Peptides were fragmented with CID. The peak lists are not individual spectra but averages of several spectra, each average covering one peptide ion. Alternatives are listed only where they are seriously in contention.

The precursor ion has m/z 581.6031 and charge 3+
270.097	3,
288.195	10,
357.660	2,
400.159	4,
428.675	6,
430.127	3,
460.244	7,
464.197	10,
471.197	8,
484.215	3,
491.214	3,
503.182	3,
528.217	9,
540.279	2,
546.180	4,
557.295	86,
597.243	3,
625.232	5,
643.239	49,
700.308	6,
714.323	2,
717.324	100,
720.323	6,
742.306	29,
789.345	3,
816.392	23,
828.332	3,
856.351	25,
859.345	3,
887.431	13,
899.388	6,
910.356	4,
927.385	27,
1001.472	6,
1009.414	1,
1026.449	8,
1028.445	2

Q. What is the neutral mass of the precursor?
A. Neutral mass = 3 × (m/z − 1.00728) = 1741.787 Da.

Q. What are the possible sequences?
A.
1) PAAC(cam)AGDVNAVC(cam)PGDLR (very strong, 99%)

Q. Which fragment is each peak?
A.
288.195: y2
400.159: b4
430.127: int. C(cam)PGD
460.244: y4
471.197: b5
528.217: b6
557.295: y5
625.232: b7-18
643.239: b7
700.308: y6-17
714.323: a8
717.324: y6
742.306: b8
816.392: y7
856.351: b9
887.431: y8
899.388: a10
910.356: b10-17
927.385: b10
1001.472: y9
1009.414: b11-17
1026.449: b11

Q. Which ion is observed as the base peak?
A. m/z 717.324 is identified as y6, representing the last 6 residues (CPGDLR), charge 1+.

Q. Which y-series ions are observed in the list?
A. y2, y4, y5, y6, y7, y8 and y9.